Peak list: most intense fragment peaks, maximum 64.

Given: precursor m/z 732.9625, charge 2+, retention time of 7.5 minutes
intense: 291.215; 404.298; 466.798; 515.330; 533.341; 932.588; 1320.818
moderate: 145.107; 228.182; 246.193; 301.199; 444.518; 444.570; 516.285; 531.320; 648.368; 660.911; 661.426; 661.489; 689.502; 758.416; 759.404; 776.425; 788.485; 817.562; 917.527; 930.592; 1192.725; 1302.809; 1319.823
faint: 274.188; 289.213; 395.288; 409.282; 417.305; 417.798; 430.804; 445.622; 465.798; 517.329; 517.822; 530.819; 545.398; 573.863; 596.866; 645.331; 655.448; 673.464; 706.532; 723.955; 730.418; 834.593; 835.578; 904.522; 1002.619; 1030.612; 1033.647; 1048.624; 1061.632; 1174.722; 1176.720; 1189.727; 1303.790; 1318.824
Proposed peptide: [iTRAQ4plex]-K[iTRAQ4plex]K[iTRAQ4plex]QDELK[iTRAQ4plex] (very strong, 99%)
Modified residues: an iTRAQ 4-plex tag on the N-terminus, an iTRAQ 4-plex tag on K1, an iTRAQ 4-plex tag on K2 and an iTRAQ 4-plex tag on K7 | Molecular formula: C54[13C]12H117N15[15N]4O17 | Monoisotopic mass: 1463.9159 Da | Precursor mass error: -3.7 ppm | Explained intensity: 56% | From protein: ATP synthase F(0) complex subunit e, mitochondrial (ATP5ME, P56385) | Protein's organism: Homo sapiens | Precursor neutral mass: 1463.910 Da
Ion assignments: 291.215 -> y1; 404.298 -> y2; 533.341 -> y3; 648.368 -> y4; 776.425 -> y5; 1048.624 -> y6; 417.305 -> b1; 689.502 -> b2; 817.562 -> b3; 932.588 -> b4; 466.798 -> b4(2+); 1061.632 -> b5; 531.320 -> b5(2+); 1174.722 -> b6; 274.188 -> y1-NH3; 515.330 -> y3-H2O; 758.416 -> y5-H2O; 759.404 -> y5-NH3; 1030.612 -> y6-H2O; 723.955 -> prec-H2O(2+); 645.331 -> int. K[iTRAQ4plex]QDE

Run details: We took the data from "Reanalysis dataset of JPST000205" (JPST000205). The sample was obtained from Homo sapiens. Quantitative proteomics comparing a metastatic clone of the colorectal cancer cell line HCT116 with its non-metastatic parent clone. Samples were iTRAQ 4-plex labelled (metastatic: 116/117. Enzymatic digestion was performed using trypsin. The spectra were recorded on LTQ Orbitrap Velos.